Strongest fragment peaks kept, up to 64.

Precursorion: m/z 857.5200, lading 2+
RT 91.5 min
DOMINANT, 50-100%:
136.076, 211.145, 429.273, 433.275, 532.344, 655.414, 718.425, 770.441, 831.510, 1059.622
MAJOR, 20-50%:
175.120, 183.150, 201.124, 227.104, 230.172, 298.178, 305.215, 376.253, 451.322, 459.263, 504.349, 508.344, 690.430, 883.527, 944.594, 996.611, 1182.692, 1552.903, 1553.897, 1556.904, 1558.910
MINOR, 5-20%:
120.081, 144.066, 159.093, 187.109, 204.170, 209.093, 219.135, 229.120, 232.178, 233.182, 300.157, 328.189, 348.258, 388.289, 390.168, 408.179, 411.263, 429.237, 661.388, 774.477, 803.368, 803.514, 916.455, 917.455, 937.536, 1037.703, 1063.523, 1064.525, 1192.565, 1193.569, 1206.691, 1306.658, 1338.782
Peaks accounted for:
ion	m/z
imm F	120.08
imm W	159.09
internal ID-CO	201.12
internal ID	229.12
tag ion	305.22
a_1	348.26
b_1	376.25
b_2	433.28
y_1	451.32
a_3	504.35
y_2	508.34
b_3	532.34
y_3	655.41
y_9-NH3++	661.39
a_4	690.43
b_4	718.43
y_4	770.44
a_5	803.51
b_5	831.51
y_5	883.53
b_6	944.59
y_6	996.61
b_7	1059.62
y_7	1182.69
b_8	1206.69
y_9	1338.78
Interpretation: (tmtpro)-AGVWLIDFGK(tmtpro), very high, 99%
Mods: a TMTpro tag on the N-terminus and a TMTpro tag on K10
Molecular formula: C70[13C]14H130N14[15N]4O19
Monoisotopic mass: 1713.0111 Da
Share of listed intensity explained: 55%
Backbone bonds with an ion: 9 of 9
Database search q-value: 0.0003
Source protein: Inositol-trisphosphate 3-kinase A (Itpka, Q8R071)
Location: 408-417
Protein's organism: Mus musculus
Residues whose order the peaks leave open: none

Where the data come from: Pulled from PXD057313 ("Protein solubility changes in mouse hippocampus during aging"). Organism(s): Mus musculus. Sample conditions: run type: fraction series; material: hippocampus; fraction: 27. Proteolytic enzyme: trypsin. Note that the data were acquired on Orbitrap Exploris 480 with HCD fragmentation.